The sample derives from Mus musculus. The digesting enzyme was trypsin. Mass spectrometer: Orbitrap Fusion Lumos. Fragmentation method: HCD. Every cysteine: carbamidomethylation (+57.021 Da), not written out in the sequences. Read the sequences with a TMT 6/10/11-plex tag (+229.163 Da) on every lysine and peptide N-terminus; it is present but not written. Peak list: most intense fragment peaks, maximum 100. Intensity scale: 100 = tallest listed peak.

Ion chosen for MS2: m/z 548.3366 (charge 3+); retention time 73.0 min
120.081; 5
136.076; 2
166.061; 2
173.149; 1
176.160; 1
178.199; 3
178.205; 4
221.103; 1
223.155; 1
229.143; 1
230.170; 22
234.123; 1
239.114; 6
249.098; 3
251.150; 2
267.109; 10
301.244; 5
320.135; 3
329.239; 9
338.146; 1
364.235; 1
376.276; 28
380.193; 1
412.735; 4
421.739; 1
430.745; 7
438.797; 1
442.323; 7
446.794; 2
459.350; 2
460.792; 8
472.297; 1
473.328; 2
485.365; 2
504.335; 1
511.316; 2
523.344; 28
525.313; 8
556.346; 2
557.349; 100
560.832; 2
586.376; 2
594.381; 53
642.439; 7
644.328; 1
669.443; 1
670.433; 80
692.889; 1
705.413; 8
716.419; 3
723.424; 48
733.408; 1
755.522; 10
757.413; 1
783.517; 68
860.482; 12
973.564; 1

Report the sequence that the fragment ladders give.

From precursor m/z 548.3366 and charge 3+, the neutral mass comes to 1641.988 Da.

y ladder (C-terminus first), start = water + proton (19.018):
y1 376.276: +357.258 = K(+229.16)
y2 523.344: +147.068 = F
y3 594.381: +71.037 = A
y4 723.424: +129.043 = E
y5 860.482: +137.058 = H
y6 973.564: +113.082 = L/I
The gap from the last y ion to the whole peptide (MH+) is 669.43, which corresponds to a stretch of undetermined residues

b ladder as read from the N-terminus, with a proton (1.007) as the base:
b1 329.239: +328.232 = V with the terminal +229.16
b2 442.323: +113.084 = L/I
b3 557.349: +115.026 = D
b4 670.433: +113.084 = L/I
b5 783.517: +113.084 = L/I

The peptide matched here is VLDLLHEAFK; its mass is calculated as 1641.986 Da. The steps do not tell L from I, so the letters chosen there are not shown by the ladders.

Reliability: 0.99
Fragment matches:
| m/z | ion |
|---|---|
| 120.081 | imm F |
| 223.155 | internal LH-CO |
| 230.170 | cleaved tag |
| 239.114 | internal HE-CO |
| 249.098 | internal HE-H2O |
| 251.150 | internal LH |
| 267.109 | internal HE |
| 301.244 | a1 |
| 320.135 | internal HEA-H2O |
| 329.239 | b1 |
| 338.146 | internal HEA |
| 364.235 | internal LLH |
| 376.276 | y1 |
| 380.193 | internal LHE |
| 421.739 | y5-H2O^2 |
| 430.745 | y5^2 |
| 442.323 | b2 |
| 460.792 | b6^2 |
| 523.344 | y2 |
| 525.313 | b7^2 |
| 557.349 | b3 |
| 560.832 | b8^2 |
| 594.381 | y3 |
| 642.439 | a4 |
| 670.433 | b4 |
| 705.413 | y4-H2O |
| 723.424 | y4 |
| 755.522 | a5 |
| 783.517 | b5 |
| 860.482 | y5 |
| 973.564 | y6 |